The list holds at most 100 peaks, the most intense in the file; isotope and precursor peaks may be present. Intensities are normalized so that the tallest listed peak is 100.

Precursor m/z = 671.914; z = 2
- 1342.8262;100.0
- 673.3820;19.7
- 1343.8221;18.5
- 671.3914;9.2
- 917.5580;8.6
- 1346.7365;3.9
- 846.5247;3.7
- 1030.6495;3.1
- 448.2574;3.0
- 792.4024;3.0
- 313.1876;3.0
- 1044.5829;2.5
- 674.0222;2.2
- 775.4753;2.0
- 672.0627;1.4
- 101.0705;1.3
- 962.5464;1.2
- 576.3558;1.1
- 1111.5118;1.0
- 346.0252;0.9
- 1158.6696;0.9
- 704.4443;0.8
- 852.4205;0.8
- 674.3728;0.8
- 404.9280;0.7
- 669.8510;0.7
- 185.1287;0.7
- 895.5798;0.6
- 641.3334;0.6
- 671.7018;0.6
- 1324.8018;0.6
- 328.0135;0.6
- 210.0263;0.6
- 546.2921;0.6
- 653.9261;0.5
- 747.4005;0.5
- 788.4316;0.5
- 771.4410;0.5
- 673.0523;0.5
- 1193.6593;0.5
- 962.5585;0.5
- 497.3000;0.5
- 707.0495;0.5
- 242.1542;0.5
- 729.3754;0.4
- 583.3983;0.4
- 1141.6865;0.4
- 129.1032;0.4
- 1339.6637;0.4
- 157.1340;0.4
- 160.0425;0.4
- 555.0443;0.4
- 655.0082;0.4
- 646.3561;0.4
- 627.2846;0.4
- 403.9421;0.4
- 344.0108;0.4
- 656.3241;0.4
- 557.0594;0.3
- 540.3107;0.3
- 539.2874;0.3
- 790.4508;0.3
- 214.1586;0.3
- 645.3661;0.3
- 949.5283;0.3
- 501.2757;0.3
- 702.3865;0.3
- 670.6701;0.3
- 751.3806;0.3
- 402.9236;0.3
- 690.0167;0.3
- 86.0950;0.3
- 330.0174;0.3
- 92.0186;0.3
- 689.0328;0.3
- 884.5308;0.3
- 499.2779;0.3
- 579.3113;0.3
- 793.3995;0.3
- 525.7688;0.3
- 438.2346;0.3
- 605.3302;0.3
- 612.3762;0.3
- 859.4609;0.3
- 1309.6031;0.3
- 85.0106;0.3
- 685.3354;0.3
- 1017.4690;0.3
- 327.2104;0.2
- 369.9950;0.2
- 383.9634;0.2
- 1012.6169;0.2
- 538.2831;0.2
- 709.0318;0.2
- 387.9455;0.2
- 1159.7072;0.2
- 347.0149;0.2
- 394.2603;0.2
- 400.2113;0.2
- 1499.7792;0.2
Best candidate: ALQIAAAKKPGFK (confident)
Calculated mass: 1341.8133 Da
Share of listed intensity explained: 67%
Backbone bonds with an ion: 8 of 12
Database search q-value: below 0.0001
Protein match: Bacterial nucleoid protein HU beta subunit (SAMN04488487_6015, A0ABY1TKF3)
Neutral mass: 1341.813 Da
Annotation: 86.0950 is imm(L/I) | 101.0705 is imm(Q) | 129.1032 is y1-18 | 157.1340 is a2 | 185.1287 is b2 | 313.1876 is b3 | 448.2574 is y4 | 576.3558 is y5 | 704.4443 is y6 | 775.4753 is y7 | 846.5247 is y8 | 895.5798 is b9 | 917.5580 is y9 | 1030.6495 is y10 | 1141.6865 is y11-17 | 1342.8262 is parent | 1343.8221 is parent iso1

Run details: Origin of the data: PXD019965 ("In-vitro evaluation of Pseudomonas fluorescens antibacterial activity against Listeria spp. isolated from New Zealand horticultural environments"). The sample was prepared from Pseudomonas fluorescens. Protein digestion was performed with trypsin. Measurements were performed with TripleTOF 6600 as the instrument.